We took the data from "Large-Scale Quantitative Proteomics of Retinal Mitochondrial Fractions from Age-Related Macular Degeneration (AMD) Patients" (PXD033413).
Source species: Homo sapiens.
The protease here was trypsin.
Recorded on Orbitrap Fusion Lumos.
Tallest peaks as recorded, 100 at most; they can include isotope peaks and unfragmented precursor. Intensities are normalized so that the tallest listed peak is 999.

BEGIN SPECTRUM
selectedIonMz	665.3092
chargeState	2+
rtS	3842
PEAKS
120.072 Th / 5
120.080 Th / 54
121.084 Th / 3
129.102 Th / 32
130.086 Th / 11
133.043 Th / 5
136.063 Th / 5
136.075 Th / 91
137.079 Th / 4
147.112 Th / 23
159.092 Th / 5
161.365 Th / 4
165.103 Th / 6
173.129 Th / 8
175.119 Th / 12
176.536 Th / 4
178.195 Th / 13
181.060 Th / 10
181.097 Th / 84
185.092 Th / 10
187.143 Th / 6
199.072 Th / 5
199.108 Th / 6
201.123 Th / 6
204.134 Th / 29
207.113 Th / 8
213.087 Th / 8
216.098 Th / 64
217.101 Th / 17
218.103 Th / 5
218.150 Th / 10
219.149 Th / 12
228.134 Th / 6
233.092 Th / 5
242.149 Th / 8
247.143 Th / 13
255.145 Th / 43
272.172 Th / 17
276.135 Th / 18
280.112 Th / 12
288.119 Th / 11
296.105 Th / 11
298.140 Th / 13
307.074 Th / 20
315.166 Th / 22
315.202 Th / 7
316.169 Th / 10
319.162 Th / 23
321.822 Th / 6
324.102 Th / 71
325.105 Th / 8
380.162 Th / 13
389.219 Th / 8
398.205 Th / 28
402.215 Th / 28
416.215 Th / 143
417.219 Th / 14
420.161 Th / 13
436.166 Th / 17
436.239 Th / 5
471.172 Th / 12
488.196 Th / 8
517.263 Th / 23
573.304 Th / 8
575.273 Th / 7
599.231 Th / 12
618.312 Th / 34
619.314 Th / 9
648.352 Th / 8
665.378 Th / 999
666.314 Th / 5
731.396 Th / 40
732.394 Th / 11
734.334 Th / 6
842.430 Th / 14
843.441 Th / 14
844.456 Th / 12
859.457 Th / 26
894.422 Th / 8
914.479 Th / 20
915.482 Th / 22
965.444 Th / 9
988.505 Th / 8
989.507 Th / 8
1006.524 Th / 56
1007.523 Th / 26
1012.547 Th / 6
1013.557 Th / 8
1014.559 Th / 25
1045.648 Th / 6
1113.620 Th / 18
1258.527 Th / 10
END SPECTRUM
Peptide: YC(cam)FQITTPN(deam)GK (prob. 0.99)
Elemental formula: C59H88N14O19S; Precursor mass error: -2.4 ppm; Backbone bonds with an ion: 9 of 10; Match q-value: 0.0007; From protein: DCC-interacting protein 13-beta (APPL2, Q8NEU8); Position in protein: 340-350; Protein's organism: Homo sapiens; Observed mass: 1328.604 Da; Stretches of unproven order: Y1-C2
Fragment assignments: y1 +K (147.112) | y2 +G (204.134) | y3 +N(deam) (319.162) | y4 +P (416.215) | y5 +T (517.263) | y6 +T (618.312) | y7 +I (731.396) | y8 +Q (859.457) | y9 +F (1006.524) | b2 +YC(cam) (324.102) | b3 +F (471.172) | b4 +Q (599.231) | y1-H2O (129.102) | y1-NH3 (130.086) | y4-H2O (398.205) | y8-NH3 (842.430) | y9-H2O (988.505) | y10-NH3²⁺ (575.273) | a2 (296.105) | int. TP-H2O (181.097) | int. PN(deam)-CO (185.092) | int. TP (199.108) | int. PN(deam) (213.087) | int. QI (242.149) | int. FQ (276.135) | int. FQI (389.219) | int. C(cam)FQ (436.166) | immonium F (120.080) | immonium C(cam) (133.043) | immonium Y (136.075) | immonium F+i (121.084) | immonium Y+i (137.079) | b2+i (325.105) | y4+i (417.219) | y6+i (619.314) | y7+i (732.394) | y9-H2O+i (989.507) | y9+i (1007.523)